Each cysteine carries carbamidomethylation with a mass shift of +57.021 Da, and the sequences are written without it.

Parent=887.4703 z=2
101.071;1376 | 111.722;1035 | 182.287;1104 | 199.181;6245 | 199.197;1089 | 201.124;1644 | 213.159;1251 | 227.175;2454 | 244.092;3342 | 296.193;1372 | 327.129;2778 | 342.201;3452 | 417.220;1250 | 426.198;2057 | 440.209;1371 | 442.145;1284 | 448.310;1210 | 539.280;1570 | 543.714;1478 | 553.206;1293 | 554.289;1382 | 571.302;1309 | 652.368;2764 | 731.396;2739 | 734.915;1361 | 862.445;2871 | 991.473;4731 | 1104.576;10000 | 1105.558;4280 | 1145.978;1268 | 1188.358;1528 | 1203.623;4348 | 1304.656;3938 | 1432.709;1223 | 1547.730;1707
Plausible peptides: {"LLDQTVLEMNEDLIK": 0.99}
Molecular formula: C77H132N18O27S
Explained intensity: 65%
Bond coverage: 8 of 14
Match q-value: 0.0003
Measured neutral mass: 1772.926 Da
Ion assignments:
1104.58 → y9
199.18 → a2
991.47 → y8
1203.62 → y10
1304.66 → y11
342.20 → b3
244.09 → internal DQ
862.45 → y7
652.37 → b6-H2O
731.40 → y6
227.18 → b2
201.12 → internal TV
554.29 → b5-NH3
101.07 → imm Q
571.30 → b5
213.16 → internal VL
1432.71 → y12

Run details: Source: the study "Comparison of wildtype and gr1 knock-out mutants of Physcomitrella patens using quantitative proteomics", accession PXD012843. The sample material stems from Physcomitrium patens. The sample: material: protonema; treatment: high light; time: 1 h; mixed genotypes: wild type background (plastid roGFP2 sensor line) and gr1 knockout. Protein digestion was performed with trypsin. Spectra were recorded on Q Exactive using HCD fragmentation.